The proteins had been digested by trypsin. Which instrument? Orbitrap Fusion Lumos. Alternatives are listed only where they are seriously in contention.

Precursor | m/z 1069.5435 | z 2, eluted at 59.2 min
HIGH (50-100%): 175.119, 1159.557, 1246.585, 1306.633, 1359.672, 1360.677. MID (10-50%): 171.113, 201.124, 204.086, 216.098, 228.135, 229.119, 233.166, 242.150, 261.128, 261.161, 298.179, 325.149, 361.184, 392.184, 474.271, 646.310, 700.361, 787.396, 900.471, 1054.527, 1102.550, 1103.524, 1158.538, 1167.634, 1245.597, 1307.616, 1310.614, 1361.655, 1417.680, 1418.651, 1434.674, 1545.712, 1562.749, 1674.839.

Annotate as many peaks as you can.
175.119 -> y1 +R, 361.184 -> y3 +GE, 474.271 -> y4 +I, 700.361 -> y6 +PE, 787.396 -> y7 +S, 900.471 -> y8 +I, 1102.550 -> y10 +SD, 1159.557 -> y11 +G, 1306.633 -> y12 +F, 1434.674 -> y13 +Q, 1562.749 -> y14 +Q, 261.161 -> b2 +FL, 1417.680 -> y13-NH3, 1545.712 -> y14-NH3, 233.166 -> a2, 171.113 -> int(IG), 201.124 -> int(IS), 229.119 -> int(DI), 242.150 -> int(LQ), 298.179 -> int(ISP)

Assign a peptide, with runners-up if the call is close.
FLTTLQQFGSDISPEIGER (confidence 0.99)

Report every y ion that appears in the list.
y1, y3, y4, y6, y7, y8, y10, y11, y12, y13 and y14.

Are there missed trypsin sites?
None were missed.

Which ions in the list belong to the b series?
b2.

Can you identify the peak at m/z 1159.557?
The peak at m/z 1159.557 belongs to y11, i.e. the last 11 residues (GSDISPEIGER), charge 1+.